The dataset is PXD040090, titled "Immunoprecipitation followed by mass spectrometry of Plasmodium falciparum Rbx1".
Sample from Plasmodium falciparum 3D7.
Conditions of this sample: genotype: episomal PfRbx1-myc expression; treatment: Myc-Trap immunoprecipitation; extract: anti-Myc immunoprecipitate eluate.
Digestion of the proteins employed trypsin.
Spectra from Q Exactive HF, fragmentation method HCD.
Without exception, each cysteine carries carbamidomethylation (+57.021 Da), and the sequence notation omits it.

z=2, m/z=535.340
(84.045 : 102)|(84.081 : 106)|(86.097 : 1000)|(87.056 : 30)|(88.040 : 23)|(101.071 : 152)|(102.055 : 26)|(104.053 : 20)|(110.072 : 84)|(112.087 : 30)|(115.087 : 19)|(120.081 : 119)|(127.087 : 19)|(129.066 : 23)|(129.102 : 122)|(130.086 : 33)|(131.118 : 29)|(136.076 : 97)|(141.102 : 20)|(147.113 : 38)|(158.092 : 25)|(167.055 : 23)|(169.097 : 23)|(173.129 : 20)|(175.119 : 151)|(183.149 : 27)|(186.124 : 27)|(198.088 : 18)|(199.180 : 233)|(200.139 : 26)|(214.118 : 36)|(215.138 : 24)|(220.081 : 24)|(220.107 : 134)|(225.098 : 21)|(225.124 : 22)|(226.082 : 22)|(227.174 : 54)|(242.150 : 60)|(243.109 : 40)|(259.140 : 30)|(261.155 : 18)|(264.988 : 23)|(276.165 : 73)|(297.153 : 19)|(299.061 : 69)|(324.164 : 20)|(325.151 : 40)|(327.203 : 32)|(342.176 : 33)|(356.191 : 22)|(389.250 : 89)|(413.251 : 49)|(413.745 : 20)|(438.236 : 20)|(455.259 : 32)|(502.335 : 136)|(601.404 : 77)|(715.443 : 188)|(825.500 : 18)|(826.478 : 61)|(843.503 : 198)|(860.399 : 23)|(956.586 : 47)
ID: ILQNVLITR, probability 90%
PTMs: none | Explained intensity: 69% | Bonds covered: 8 of 8 | Observed mass: 1068.665 Da
Fragment annotation:
175.119: y1
276.165: y2
389.250: y3
502.335: y4
601.404: y5
715.443: y6
843.503: y7
956.586: y8
227.174: b2
158.092: y1-NH3
259.140: y2-NH3
825.500: y7-H2O
826.478: y7-NH3
413.251: y7-H2O++
413.745: y7-NH3++
199.180: a2
186.124: internal NV-CO
214.118: internal NV
215.138: internal IT
242.150: internal LQ
243.109: internal QN
327.203: internal NVL
342.176: internal QNV
356.191: internal LQN
455.259: internal LQNV
84.045: imm Q-NH3
86.097: imm L/I
87.056: imm N
101.071: imm Q
112.087: imm R-NH3